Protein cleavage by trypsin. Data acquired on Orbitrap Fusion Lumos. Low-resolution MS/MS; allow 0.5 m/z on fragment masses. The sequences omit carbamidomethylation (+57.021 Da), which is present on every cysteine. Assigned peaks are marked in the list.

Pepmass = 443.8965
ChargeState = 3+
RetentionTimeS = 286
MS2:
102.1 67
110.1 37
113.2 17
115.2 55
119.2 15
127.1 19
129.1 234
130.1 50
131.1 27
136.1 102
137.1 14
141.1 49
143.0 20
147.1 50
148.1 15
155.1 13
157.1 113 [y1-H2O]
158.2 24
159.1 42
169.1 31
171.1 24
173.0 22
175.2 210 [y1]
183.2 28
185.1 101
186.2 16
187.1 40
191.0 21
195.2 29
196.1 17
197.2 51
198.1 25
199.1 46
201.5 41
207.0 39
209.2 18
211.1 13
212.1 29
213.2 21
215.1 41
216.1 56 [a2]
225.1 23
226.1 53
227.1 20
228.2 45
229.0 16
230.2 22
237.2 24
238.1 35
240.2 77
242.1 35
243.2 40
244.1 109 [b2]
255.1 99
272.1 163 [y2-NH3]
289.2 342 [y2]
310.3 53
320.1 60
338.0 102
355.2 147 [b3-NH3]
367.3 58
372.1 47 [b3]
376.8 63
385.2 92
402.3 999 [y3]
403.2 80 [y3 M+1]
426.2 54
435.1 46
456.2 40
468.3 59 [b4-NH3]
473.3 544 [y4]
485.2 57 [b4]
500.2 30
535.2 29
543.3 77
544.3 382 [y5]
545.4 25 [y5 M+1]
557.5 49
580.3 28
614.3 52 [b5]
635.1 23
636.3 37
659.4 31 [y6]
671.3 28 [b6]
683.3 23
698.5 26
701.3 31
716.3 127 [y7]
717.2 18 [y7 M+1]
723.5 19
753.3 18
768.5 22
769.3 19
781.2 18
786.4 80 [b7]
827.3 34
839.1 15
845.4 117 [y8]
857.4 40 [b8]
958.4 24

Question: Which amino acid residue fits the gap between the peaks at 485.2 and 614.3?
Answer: That is a gap of 129.1, so it matches glutamate (E) (residue mass 129.0).

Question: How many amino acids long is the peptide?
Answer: Length: 12 residues.

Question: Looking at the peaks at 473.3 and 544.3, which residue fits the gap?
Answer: The interval measures 71.0 and matches alanine (A), residue mass 71.0.

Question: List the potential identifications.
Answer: {"NEKLEGDAALNR": "almost certain, 99%"}